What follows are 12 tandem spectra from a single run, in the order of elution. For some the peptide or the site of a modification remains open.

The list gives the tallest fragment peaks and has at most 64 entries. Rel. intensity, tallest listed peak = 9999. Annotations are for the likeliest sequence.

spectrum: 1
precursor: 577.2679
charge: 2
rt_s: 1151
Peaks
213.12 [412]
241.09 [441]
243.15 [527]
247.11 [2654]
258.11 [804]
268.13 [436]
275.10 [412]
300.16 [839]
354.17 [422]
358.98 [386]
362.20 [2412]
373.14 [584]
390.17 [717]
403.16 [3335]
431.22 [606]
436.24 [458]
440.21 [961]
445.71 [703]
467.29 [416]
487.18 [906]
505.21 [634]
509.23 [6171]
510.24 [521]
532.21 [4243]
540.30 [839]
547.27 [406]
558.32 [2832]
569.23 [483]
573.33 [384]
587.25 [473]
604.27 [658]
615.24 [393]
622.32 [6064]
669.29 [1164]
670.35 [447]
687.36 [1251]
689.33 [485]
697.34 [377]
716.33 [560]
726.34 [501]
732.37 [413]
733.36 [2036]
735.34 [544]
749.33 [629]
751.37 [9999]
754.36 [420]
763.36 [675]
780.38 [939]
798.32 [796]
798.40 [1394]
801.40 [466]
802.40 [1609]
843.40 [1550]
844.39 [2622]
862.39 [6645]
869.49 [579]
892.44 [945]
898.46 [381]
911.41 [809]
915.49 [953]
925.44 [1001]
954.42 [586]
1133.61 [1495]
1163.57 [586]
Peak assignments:
751.37,y6
862.39,y7-17
509.23,y4
622.32,y5
532.21,b4
403.16,b3
247.11,a2
362.20,y3
733.36,y6-18
687.36,y6-64
440.21,y7(2+)
390.17,internal ELM(ox)
Sequence: (pyro)-EYQELM(ox)NTK (confidence 0.60)
Measured neutral mass: 1152.521 Da

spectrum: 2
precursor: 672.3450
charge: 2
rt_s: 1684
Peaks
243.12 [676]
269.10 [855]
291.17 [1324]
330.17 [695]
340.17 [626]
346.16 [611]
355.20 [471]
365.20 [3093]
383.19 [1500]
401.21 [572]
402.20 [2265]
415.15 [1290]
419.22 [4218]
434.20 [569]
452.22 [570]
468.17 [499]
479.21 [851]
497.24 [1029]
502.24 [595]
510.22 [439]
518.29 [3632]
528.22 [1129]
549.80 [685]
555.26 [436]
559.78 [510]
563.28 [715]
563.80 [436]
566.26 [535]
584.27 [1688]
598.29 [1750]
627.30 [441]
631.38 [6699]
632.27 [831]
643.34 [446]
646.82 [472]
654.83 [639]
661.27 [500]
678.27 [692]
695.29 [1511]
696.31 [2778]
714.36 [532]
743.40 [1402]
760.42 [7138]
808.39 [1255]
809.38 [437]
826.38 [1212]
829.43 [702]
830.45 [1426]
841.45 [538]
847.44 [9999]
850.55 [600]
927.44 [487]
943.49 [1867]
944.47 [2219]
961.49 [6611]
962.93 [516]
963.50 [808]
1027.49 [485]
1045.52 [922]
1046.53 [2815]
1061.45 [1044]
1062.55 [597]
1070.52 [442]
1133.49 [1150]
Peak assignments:
847.44,y8
760.42,y7
631.38,y6
961.49,y9
419.22,y4
518.29,y5
402.20,y4-17
944.47,y9-17
943.49,y9-18
584.27,b6
695.29,b7-18
383.19,b4
743.40,y7-17
291.17,y3
808.39,b8-18
826.38,b8
497.24,b5
1045.52,y10-17
829.43,y8-18
330.17,internal SEL
1062.55,y10
401.21,y4-18
566.26,b6-18
355.20,a4
809.38,b8-17
Sequence: (pyro)-EVATNSELVQSGK (confidence 0.75)
Measured neutral mass: 1342.675 Da

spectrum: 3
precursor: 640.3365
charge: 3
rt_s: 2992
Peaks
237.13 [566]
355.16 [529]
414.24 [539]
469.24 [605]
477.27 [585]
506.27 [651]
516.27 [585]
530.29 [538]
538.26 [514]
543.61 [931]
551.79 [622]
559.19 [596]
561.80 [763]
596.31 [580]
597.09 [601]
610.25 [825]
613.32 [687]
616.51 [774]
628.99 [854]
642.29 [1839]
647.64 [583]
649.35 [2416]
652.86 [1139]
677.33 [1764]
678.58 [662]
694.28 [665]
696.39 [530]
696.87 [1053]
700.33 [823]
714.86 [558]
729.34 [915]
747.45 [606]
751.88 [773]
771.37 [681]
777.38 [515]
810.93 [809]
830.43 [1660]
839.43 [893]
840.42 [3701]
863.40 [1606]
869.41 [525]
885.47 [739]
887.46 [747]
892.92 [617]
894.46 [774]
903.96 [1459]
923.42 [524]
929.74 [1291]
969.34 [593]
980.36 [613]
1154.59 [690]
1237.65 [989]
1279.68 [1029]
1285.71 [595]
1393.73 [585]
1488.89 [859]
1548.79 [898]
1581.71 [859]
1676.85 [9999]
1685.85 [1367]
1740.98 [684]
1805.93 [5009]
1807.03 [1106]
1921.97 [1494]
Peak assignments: none made
Sequence: none found
Measured neutral mass: 1917.988 Da

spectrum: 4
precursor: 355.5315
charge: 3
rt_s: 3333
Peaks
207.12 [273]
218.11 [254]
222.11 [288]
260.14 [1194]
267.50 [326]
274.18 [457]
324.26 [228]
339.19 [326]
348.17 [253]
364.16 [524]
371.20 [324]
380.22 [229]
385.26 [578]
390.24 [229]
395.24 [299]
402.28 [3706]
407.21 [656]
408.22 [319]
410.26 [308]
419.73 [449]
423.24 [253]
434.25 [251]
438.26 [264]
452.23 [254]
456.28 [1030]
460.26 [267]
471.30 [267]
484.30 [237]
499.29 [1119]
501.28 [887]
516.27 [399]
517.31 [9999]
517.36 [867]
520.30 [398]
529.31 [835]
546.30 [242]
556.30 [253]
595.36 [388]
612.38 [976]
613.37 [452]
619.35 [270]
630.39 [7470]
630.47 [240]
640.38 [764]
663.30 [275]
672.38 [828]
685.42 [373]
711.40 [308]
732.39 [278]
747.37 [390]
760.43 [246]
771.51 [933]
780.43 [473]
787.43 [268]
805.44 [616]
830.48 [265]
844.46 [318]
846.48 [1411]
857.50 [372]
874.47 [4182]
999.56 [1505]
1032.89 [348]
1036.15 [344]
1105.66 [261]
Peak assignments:
517.31,y4
630.39,y5
402.28,y3
846.48,y7
499.29,y4-18
456.28,internal IDKV
612.38,y5-18
385.26,y3-17
274.18,y2
613.37,y5-17
663.30,b6
760.43,y6-17
380.22,y6-18(2+)
Sequence: FAS(-h2o)FIDKVR (confidence 0.85)
Precursor error: -8.2 ppm
Measured neutral mass: 1063.573 Da

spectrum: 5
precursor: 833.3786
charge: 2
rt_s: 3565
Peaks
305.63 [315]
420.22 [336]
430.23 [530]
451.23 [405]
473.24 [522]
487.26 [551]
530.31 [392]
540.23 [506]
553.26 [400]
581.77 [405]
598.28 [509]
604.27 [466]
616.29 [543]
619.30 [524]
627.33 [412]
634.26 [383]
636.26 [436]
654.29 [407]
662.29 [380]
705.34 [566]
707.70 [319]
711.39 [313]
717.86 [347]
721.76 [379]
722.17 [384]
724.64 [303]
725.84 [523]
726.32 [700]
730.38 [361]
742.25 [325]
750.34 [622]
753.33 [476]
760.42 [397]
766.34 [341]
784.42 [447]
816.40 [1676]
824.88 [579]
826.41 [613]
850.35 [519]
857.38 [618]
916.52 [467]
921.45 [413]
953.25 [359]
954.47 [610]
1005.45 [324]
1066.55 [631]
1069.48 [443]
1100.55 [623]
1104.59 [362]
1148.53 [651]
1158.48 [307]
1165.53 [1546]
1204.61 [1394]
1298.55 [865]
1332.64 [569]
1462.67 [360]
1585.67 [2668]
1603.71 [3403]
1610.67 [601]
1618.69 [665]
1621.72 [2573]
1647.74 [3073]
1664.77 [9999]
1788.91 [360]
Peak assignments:
816.40,y8
1165.53,y11
726.32,y14(2+)
824.88,precursor-17(2+)
487.26,y5
616.29,y6
430.23,y4
850.35,b8
598.28,b6
Sequence: VDTNAPDLSLEGPEGK + an aluminium ion in place of three protons (+23.958 Da) (site open) (confidence 0.40)
Measured neutral mass: 1664.743 Da

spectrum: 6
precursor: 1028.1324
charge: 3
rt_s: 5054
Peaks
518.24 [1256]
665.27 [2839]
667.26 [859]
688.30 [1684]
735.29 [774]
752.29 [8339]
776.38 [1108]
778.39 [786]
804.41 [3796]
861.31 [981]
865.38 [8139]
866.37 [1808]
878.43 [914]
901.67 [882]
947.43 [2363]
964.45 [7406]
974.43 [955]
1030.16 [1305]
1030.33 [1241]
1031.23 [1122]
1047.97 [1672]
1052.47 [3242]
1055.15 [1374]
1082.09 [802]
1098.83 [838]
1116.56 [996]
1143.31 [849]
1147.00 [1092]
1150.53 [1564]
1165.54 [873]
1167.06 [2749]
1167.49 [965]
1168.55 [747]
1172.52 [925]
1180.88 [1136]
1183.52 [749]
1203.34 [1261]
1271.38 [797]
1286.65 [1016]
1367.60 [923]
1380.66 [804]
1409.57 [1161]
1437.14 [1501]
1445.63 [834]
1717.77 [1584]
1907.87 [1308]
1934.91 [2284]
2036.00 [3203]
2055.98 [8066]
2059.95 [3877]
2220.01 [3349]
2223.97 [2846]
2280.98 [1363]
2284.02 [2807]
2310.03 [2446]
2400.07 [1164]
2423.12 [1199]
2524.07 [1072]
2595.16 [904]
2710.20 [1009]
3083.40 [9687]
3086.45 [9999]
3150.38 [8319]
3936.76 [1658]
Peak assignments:
752.29,y6
865.38,y7
964.45,y8
2220.01,y19
665.27,y5
947.43,y8-17
688.30,y6-64
1150.53,y10
518.24,y4
776.38,b7
1445.63,b26-18(2+)
735.29,y6-17
Sequence: ALYDAELSQMQTHISDT(fo)SVVLSM(ox)DNNR (confidence 0.10); ALYDAELSQMQTHIS(fo)DTSVVLSM(ox)DNNR (confidence 0.10); ALYDAELSQMQT(fo)HISDTSVVLSM(ox)DNNR (confidence 0.10); ALYDAELS(fo)QMQTHISDTSVVLSM(ox)DNNR (confidence 0.05)
The site of the modification is ambiguous.
Measured neutral mass: 3081.375 Da

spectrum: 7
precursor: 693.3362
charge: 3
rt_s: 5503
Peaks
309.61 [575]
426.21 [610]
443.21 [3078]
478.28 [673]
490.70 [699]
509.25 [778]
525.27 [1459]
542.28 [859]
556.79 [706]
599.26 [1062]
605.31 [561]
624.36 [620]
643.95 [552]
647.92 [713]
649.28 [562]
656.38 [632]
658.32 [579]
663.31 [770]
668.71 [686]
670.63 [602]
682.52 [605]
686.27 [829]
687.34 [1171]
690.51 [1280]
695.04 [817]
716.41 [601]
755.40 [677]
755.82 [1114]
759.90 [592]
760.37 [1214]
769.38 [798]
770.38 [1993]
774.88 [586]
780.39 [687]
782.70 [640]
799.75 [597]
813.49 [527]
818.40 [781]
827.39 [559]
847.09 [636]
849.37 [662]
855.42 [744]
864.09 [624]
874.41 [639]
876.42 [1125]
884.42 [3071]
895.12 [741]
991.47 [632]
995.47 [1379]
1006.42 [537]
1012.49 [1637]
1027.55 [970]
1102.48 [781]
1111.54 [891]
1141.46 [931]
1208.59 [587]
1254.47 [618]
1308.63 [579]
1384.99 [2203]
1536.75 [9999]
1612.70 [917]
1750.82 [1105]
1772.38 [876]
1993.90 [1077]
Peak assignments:
1536.75,y13
443.21,b4
884.42,y7
687.34,precursor-18(3+)
1750.82,y15
1111.54,y9
542.28,b5
818.40,y14(2+)
827.39,y6
Sequence: VDIDVPDVNVQGPDW(diox)HLK (confidence 0.35)
Measured neutral mass: 2076.987 Da

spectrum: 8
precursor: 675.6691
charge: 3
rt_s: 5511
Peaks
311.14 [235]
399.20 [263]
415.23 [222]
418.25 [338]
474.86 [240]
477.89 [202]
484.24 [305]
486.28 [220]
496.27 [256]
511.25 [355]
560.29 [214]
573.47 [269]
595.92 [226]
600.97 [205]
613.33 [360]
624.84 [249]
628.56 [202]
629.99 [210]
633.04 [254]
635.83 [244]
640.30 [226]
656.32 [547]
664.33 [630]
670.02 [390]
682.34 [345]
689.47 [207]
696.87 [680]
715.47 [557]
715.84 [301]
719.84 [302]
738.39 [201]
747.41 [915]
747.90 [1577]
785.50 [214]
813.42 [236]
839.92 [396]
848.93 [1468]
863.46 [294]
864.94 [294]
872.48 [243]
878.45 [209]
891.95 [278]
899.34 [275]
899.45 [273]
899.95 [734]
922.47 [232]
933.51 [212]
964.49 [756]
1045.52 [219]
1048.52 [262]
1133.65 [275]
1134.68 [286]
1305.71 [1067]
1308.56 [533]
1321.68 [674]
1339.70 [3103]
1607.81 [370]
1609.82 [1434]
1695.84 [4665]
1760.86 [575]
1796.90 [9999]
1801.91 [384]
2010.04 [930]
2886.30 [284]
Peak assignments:
1796.90,y17
1695.84,y16
747.90,y14(2+)+i
1305.71,y12
747.41,y14(2+)
696.87,y13(2+)
715.47,y7
839.92,y16-17(2+)
1133.65,y10
624.84,y11(2+)
738.39,y14-18(2+)
Sequence: DITSDTSGDFRN(deam)ALLSLAK (confidence 0.85)
Precursor error: -10.2 ppm
Source protein: Annexin A1 (ANXA1, P04083)
Location: 167-185
Organism: Homo sapiens
Measured neutral mass: 2023.985 Da

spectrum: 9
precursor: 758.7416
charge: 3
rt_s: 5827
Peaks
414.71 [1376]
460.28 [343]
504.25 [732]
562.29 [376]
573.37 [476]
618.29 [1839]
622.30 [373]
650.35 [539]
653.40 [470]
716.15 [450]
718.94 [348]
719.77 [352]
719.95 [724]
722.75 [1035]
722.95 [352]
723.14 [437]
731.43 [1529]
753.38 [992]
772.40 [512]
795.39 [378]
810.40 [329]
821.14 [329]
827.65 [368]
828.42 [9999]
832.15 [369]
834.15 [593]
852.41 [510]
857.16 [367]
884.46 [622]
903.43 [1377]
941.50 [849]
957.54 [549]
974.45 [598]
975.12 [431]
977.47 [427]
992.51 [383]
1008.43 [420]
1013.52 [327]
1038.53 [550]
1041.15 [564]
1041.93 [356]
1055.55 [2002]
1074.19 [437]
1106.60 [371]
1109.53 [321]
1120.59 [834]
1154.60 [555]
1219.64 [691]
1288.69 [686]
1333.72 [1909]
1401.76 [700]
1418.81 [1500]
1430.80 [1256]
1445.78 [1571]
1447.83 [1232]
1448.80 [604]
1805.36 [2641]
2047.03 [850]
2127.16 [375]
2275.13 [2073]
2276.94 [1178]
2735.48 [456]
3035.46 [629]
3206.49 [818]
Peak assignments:
828.42,y8
1055.55,y10
1333.72,b12
618.29,y6
731.43,b7
414.71,y8(2+)
941.50,y9
1120.59,b10
504.25,y5
1154.60,y11
1038.53,y10-17
957.54,b9
772.40,y14(2+)
573.37,b5
Sequence: LKAFLASPEYVNLPINGN(deam)GKQ (confidence 0.75); LKAFLASPEYVNLPINGNGKQ(deam) (confidence 0.10)
The site of the modification is ambiguous.
Source protein: Glutathione S-transferase P (GSTP1, P09211)
Location: 190-210
Organism: Homo sapiens
Measured neutral mass: 2273.203 Da

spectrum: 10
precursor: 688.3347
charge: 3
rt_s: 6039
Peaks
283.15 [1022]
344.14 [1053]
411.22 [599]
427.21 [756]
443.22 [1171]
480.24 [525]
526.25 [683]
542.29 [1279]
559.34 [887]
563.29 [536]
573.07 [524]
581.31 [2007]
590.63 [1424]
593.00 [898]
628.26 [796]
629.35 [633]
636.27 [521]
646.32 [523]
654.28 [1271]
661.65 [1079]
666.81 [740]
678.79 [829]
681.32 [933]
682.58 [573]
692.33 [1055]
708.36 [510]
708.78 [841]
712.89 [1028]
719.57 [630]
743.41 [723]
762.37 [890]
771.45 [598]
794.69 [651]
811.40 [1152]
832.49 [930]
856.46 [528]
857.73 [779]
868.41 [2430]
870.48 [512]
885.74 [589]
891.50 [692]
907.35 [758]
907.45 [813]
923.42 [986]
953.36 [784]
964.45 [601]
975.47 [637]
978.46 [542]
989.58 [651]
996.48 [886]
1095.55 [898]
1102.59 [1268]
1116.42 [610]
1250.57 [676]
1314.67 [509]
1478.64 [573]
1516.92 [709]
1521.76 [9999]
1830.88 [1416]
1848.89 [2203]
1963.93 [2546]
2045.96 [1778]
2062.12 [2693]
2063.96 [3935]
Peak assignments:
1963.93,y17
868.41,y15(2+)
1848.89,y16
581.31,y4-18
1830.88,y16-18
542.29,b5
811.40,y6
344.14,internal DID
1095.55,y9
996.48,y8
411.22,internal VPDV
978.46,y8-18
646.32,y11-18(2+)
Sequence: VDIDVPDVDVQGPDW(ox)HLK (confidence 0.25)
Measured neutral mass: 2061.982 Da

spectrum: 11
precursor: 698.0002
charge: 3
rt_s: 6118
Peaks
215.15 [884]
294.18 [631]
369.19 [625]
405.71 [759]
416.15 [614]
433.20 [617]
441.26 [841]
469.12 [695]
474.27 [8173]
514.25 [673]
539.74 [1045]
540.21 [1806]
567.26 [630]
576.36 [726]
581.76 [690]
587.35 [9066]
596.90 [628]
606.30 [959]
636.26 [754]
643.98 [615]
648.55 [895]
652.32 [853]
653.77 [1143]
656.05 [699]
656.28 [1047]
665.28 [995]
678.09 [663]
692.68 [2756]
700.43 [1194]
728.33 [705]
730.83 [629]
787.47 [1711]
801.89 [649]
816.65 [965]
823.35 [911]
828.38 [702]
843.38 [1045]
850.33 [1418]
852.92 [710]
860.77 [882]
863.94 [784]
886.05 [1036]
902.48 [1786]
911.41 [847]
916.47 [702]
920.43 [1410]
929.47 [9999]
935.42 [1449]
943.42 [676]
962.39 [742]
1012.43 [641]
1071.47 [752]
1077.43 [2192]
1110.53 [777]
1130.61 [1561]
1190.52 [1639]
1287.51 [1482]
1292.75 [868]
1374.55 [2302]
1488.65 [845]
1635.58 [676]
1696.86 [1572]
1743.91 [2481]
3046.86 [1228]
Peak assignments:
929.47,y16(2+)
587.35,y5
474.27,y4
1374.55,b12-18
1077.43,b9
902.48,y8
787.47,y7
1190.52,b10
1130.61,y10
1287.51,b11-18
700.43,y6
1488.65,b13-17
962.39,b8
294.18,y5(2+)
416.15,b7-18(2+)
Sequence: SM(ox)DNNRDLDLDSIIAEVR (confidence 0.90)
Precursor error: -5.5 ppm
Measured neutral mass: 2090.979 Da
Termini: one end was not made by the enzyme

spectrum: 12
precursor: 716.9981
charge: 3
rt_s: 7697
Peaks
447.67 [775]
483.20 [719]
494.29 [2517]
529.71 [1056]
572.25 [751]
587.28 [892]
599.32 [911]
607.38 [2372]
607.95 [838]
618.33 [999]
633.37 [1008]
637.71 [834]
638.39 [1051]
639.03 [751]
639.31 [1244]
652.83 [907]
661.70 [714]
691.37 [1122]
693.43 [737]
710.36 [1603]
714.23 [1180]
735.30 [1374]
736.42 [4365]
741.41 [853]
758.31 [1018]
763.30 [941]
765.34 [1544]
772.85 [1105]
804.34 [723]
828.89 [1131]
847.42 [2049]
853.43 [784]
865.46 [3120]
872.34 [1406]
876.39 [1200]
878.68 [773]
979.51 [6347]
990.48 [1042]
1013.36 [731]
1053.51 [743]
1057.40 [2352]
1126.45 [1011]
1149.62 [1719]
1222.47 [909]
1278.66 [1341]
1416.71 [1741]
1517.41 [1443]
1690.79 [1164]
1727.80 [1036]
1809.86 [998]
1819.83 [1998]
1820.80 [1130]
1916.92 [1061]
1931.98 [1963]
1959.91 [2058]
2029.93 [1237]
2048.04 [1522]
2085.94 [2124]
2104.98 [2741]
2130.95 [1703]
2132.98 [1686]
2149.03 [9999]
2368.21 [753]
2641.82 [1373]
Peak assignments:
979.51,y8
736.42,y6
865.46,y7
494.29,y4
607.38,y5
1057.40,b9
1819.83,y15
1149.62,y10
1278.66,y11
2029.93,y17-18
Sequence: TDLEM(ox)QIEGLNEELAYLK plus an aluminium ion in place of three protons (+23.958 Da), site not determined (confidence 0.90)
Source protein: Keratin, type I cytoskeletal 15 (KRT15, P19012)
Location: 224-241
Organism: Homo sapiens
Measured neutral mass: 2147.972 Da

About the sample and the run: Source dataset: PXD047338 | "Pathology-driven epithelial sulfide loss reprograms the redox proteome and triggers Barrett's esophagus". In terms of species, the sample is from Homo sapiens. Conditions of this sample: material: esophageal biopsy. Digested with trypsin. Mass spectrometer: timsTOF Pro 2.